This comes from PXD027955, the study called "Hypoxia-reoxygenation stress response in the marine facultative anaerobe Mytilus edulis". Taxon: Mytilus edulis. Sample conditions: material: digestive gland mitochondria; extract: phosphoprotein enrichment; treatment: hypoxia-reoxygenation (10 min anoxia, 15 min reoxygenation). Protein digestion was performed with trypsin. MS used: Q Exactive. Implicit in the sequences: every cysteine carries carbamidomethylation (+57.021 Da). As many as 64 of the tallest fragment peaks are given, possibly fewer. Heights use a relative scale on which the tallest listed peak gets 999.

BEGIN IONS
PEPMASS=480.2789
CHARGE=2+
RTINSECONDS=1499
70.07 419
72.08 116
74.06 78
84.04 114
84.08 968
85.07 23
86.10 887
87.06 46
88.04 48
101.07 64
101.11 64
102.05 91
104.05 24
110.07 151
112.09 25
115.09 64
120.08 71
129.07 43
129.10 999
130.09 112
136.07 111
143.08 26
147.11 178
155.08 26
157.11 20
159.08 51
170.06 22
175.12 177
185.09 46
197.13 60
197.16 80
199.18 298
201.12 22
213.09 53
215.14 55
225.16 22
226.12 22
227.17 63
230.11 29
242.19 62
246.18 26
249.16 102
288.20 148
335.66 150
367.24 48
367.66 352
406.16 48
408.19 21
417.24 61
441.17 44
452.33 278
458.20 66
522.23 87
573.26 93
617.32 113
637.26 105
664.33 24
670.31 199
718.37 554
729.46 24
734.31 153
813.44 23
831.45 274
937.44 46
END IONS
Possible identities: {"KLTAEELR": 0.99}
PTMs: none
Molecular formula: C41H74N12O14
Intensity explained: 42%
Bond coverage: 6 of 7
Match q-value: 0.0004
From protein: DOCK1 (MEDL_5182, A0A8S3Q4U3)
Location: 169-176
Taxon: Mytilus edulis
Fragment annotation:
m/z 175.12: y1
m/z 288.20: y2
m/z 417.24: y3
m/z 617.32: y5
m/z 718.37: y6
m/z 831.45: y7
m/z 242.19: b2
m/z 157.11: y1-H2O
m/z 813.44: y7-H2O
m/z 225.16: b2-NH3
m/z 101.11: a1
m/z 74.06: imm. T
m/z 84.04: imm. E-H2O
m/z 84.08: imm. K-NH3
m/z 86.10: imm. L/I
m/z 102.05: imm. E
m/z 112.09: imm. R-NH3